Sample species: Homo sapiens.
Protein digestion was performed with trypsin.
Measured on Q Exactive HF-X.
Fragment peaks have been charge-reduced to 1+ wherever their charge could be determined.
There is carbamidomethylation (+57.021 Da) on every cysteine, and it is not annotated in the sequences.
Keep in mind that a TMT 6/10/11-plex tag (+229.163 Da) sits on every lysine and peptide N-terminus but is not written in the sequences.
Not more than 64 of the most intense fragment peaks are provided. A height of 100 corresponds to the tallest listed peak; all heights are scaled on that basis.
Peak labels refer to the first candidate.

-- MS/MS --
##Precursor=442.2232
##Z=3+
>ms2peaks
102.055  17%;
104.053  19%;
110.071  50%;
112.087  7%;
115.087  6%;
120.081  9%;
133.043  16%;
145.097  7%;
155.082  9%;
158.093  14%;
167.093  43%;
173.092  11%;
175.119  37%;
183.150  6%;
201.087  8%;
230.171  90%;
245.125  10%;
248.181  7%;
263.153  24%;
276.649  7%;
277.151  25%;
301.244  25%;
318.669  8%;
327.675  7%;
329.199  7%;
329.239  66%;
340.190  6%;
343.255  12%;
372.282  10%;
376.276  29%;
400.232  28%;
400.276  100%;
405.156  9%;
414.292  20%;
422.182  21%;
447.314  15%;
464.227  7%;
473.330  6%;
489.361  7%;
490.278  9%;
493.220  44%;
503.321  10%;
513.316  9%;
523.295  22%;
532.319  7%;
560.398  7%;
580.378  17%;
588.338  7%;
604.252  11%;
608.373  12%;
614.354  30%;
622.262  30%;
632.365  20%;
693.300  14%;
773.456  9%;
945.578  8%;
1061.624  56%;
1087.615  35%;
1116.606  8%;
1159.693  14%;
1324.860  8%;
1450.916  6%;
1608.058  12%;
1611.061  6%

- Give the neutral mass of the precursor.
  With 1.00728 as the proton mass, (m/z − 1.00728) × 3 = 1323.648 Da.

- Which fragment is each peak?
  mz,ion
175.119,y1
422.182,y3
493.220,y4
622.262,y5
693.300,y6
329.239,b1
400.276,b2
632.365,b4
158.093,y1-NH3
245.125,y2-NH3
405.156,y3-NH3
604.252,y5-H2O
614.354,b4-H2O
301.244,a1
372.282,a2
503.321,a3
102.055,imm. E
104.053,imm. M
112.087,imm. R-NH3
133.043,imm. C(cam)
230.171,tag ion

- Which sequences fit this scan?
  VAMTAEACSR
Posterior probability: 99%

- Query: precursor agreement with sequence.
  m/z (calc) = 442.2232; error = 0.0 ppm.